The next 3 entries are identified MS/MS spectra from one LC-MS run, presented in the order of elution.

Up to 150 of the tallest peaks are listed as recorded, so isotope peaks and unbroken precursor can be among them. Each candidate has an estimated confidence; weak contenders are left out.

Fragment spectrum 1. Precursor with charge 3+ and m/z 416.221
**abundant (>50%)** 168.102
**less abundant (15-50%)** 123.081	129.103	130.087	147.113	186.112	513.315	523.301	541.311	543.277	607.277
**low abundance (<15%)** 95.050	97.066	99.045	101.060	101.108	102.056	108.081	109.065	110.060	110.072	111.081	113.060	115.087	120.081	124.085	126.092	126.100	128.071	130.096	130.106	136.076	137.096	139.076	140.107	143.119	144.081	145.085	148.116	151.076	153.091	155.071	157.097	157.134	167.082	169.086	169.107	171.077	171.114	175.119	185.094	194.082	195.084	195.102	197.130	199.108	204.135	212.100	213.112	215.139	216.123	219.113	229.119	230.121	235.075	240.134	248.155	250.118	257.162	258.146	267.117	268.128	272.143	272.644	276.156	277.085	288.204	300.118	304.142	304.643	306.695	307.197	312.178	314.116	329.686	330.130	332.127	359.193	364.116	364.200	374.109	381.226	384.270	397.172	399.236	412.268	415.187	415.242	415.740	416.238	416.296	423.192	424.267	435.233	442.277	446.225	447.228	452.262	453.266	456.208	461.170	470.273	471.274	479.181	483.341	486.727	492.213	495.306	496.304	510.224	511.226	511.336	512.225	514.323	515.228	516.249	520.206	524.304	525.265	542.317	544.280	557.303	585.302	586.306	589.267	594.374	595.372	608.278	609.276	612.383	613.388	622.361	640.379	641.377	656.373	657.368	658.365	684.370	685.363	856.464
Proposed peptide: EIRAAVPSM[Oxidation]EK, 0.99
Calculated mass: 1245.6387 Da
Bond coverage: 8 of 10
Assignments:
ion	m/z
immonium K	101.108
a1	102.056
y1-H2O	129.103
y1-NH3	130.087
y1-H2O isotope	130.106
y1	147.113
y1 isotope	148.116
y3++	212.100
a2	215.139
y2-H2O	258.146
y5-CH4SO++	272.143
y5-CH4SO++ isotope	272.644
y2	276.156
y5++	304.142
y5++ isotope	304.643
b6-NH3++	312.178
internal PSM[Oxidation]-H2O	314.116
internal PSM[Oxidation]	332.127
y3-CH4SO	359.193
internal SM[Oxidation]E	364.116
b3-H2O	381.226
b3	399.236
internal IRAA	412.268
y3	423.192
a4	442.277
y4-CH4SO	446.225
y4-CH4SO isotope	447.228
b4-H2O	452.262
b4-H2O isotope	453.266
internal PSM[Oxidation]E	461.170
b4	470.273
b4 isotope	471.274
y4-H2O	492.213
y4	510.224
y4 isotope	511.226
y4 2nd isotope	512.225
a5	513.315
a5 isotope	514.323
b5-H2O	523.301
b5-H2O isotope	524.304
b5	541.311
b5 isotope	542.317
y5-CH4SO	543.277
y5-CH4SO isotope	544.280
y5-H2O	589.267
y5	607.277
y5 isotope	608.278
y5 2nd isotope	609.276
a6	612.383
a6 isotope	613.388
b6	640.379
b6 isotope	641.377

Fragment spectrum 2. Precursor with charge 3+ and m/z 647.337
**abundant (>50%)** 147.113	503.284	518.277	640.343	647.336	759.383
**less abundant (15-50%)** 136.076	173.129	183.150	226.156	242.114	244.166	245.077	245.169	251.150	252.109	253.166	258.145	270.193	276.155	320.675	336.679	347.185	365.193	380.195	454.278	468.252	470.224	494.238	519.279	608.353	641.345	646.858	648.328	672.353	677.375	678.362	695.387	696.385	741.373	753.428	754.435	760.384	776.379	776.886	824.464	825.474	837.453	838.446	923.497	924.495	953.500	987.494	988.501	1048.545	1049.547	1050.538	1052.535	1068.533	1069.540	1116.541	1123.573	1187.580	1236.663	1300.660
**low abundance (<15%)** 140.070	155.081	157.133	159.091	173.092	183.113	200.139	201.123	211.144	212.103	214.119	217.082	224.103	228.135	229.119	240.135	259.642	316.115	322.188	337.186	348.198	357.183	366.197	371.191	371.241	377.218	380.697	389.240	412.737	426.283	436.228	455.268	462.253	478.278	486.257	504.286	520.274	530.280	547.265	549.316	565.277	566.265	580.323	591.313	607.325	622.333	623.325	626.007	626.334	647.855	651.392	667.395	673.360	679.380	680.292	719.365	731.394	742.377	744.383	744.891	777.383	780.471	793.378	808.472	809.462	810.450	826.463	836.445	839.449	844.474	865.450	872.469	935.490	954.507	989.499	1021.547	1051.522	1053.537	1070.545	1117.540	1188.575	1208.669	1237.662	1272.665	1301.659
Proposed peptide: IRTM[Oxidation]PGSLDEALHNLEK, 0.99
Calculated mass: 1938.9833 Da
Bond coverage: 14 of 16
Assignments:
ion	m/z
y1	147.113
internal PG	155.081
internal SL-CO	173.129
internal SL-H2O	183.113
internal NL-CO	200.139
internal SL	201.123
internal DE-CO	217.082
internal PGS-H2O	224.103
internal NL	228.135
internal LD	229.119
internal PGS	242.114
internal DE	245.077
internal LH	251.150
internal HN	252.109
b2-NH3	253.166
y2-H2O	258.145
b4++	259.642
b2	270.193
y2	276.155
internal DEA	316.115
y5++	320.675
internal ALH	322.188
b6++	336.679
internal LHN	365.193
internal LHN isotope	366.197
b7-H2O++	371.191
b3	371.241
y6++	377.218
b7++	380.195
b7++ isotope	380.697
y3	389.240
y7++	412.737
internal ALHN	436.228
b4-CH4SO	454.278
y8-H2O++	468.252
internal PGSLD	470.224
internal LHNL	478.278
y4-NH3	486.257
internal HNLE	494.238
y4	503.284
y4 isotope	504.286
b4	518.277
b4 isotope	519.279
y10++	591.313
b6-CH4SO	608.353
y5-H2O	622.333
precursor-CH4SO+++	626.007
y5	640.343
y5 isotope	641.345
precursor+++	647.336
b6	672.353
b6 isotope	673.360
b7-CH4SO	695.387
b7-CH4SO isotope	696.385
b13++	719.365
a7	731.394
b7-H2O	741.373
b7-H2O isotope	742.377
y6	753.428
y6 isotope	754.435
b7	759.383
b7 isotope	760.384
b14++	776.379
b14++ isotope	776.886
b14++ 2nd isotope	777.383
b8-CH4SO	808.472
y7	824.464
y7 isotope	825.474
a8	844.474
b8	872.469
b9-CH4SO	923.497
b9-CH4SO isotope	924.495
y8-H2O	935.490
y8	953.500
y8 isotope	954.507
b9	987.494
b9 isotope	988.501
b9 2nd isotope	989.499
b10-CH4SO	1052.535
b10-CH4SO isotope	1053.537
y9	1068.533
y9 isotope	1069.540
y9 2nd isotope	1070.545
b10	1116.541
b10 isotope	1117.540
b11-CH4SO	1123.573
b11	1187.580
b11 isotope	1188.575
b12-CH4SO	1236.663
b12-CH4SO isotope	1237.662
a12	1272.665
b12	1300.660
b12 isotope	1301.659

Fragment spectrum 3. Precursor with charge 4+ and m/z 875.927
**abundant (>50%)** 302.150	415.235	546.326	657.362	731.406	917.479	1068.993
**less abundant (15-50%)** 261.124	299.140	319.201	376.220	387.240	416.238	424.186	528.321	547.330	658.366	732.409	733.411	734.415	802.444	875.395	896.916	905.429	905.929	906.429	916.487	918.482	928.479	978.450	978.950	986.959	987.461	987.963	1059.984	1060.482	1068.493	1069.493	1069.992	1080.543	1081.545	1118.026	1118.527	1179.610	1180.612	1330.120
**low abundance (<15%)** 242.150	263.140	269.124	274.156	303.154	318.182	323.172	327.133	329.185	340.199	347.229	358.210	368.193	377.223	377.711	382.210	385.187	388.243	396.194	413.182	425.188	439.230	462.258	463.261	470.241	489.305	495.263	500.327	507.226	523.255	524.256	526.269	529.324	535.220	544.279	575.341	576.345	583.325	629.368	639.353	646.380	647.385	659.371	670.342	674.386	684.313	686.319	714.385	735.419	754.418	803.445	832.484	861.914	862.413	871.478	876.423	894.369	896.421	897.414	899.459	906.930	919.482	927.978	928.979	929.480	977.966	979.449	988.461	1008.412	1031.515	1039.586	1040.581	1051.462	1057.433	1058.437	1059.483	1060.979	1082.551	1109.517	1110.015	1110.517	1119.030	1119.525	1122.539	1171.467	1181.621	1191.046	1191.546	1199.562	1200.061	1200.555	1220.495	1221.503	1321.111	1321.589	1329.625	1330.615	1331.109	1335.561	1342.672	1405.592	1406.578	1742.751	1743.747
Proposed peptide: SVPGFLIEPYYVYYSNRYGSNDNAGQGLGTAK, 0.99
Calculated mass: 3499.6684 Da
Bond coverage: 16 of 31
Assignments:
ion	m/z
internal PY	261.124
internal YV	263.140
internal YY-CO	299.140
internal PGF	302.150
internal PGF isotope	303.154
internal GFL	318.182
y3	319.201
b4-H2O	323.172
internal YY	327.133
y7-NH3++	329.185
y4-H2O	358.210
y4	376.220
y4 isotope	377.223
internal PGFL	415.235
internal PGFL isotope	416.238
internal PYY	424.186
internal PYY isotope	425.188
b5-H2O	470.241
y5	489.305
internal PYYV	523.255
internal PYYV isotope	524.256
y6-H2O	528.321
y6-H2O isotope	529.324
y6	546.326
y6 isotope	547.330
b6-H2O	583.325
y7-NH3	657.362
y7-NH3 isotope	658.366
y7-NH3 2nd isotope	659.371
y7	674.386
internal PYYVY	686.319
y8-NH3	714.385
y8	731.406
y8 isotope	732.409
y9	802.444
y9 isotope	803.445
y17++	861.914
y17++ isotope	862.413
y18-H2O++	896.421
y18-NH3++	896.916
y18-NH3++ isotope	897.414
y10-NH3	899.459
y18++	905.429
y18++ isotope	905.929
y18++ 2nd isotope	906.429
y18++ 3rd isotope	906.930
y10	916.487
y19-H2O++	977.966
y19-NH3++	978.450
y19-NH3++ isotope	978.950
y19-NH3++ 2nd isotope	979.449
y19++	986.959
y19++ isotope	987.461
y19++ 2nd isotope	987.963
y19++ 3rd isotope	988.461
y11	1031.515
y20-H2O++	1059.483
y20-NH3++	1059.984
y20-NH3++ isotope	1060.482
y20-NH3++ 2nd isotope	1060.979
y20++	1068.493
y20++ isotope	1068.993
y20++ 2nd isotope	1069.493
y20++ 3rd isotope	1069.992
y21-NH3++	1109.517
y21-NH3++ isotope	1110.015
y21-NH3++ 2nd isotope	1110.517
y21++	1118.026
y21++ isotope	1118.527
y21++ 2nd isotope	1119.030
y21++ 3rd isotope	1119.525
y22-NH3++	1191.046
y22-NH3++ isotope	1191.546
y22++	1199.562
y22++ isotope	1200.061
y22++ 2nd isotope	1200.555
y24-NH3++	1321.111
y24++	1329.625
y24++ isotope	1330.120
y24++ 2nd isotope	1330.615
y24++ 3rd isotope	1331.109

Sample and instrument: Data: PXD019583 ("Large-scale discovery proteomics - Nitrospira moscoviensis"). Origin (species): Nitrospira moscoviensis. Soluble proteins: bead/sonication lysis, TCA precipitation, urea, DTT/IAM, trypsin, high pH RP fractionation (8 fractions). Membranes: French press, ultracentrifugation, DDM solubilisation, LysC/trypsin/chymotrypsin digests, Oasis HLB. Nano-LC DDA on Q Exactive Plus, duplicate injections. Digestion of the proteins employed trypsin.